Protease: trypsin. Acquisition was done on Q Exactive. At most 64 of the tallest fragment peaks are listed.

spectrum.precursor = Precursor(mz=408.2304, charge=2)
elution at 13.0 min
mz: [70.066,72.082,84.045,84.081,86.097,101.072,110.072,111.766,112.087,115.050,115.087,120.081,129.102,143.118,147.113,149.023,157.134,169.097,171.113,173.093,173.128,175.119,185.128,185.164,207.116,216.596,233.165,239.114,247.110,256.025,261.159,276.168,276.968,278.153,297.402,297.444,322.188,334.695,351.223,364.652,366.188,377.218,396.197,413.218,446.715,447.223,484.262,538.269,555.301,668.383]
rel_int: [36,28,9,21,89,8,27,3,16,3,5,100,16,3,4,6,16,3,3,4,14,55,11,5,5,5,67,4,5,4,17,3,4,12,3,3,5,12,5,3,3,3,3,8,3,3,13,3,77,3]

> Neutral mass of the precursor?
814.446 Da, found by subtracting 1.00728 from the m/z and multiplying the difference by 2.

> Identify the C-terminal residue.
It is arginine (R).

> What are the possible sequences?
FLAAHTR (confident)

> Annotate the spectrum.
m/z 120.081: F immonium
m/z 86.097: L/I immonium
m/z 555.301: y5
m/z 233.165: a2
m/z 175.119: y1
m/z 110.072: H immonium
m/z 261.159: b2
m/z 112.087: R-NH3 immonium
m/z 157.134: internal LA-CO
m/z 484.262: y4
m/z 334.695: y6++
m/z 278.153: y5++
m/z 185.128: internal LA
m/z 239.114: internal HT
m/z 668.383: y6
m/z 396.197: y3-NH3
m/z 276.168: y2
m/z 538.269: y5-NH3

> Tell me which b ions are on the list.
b2.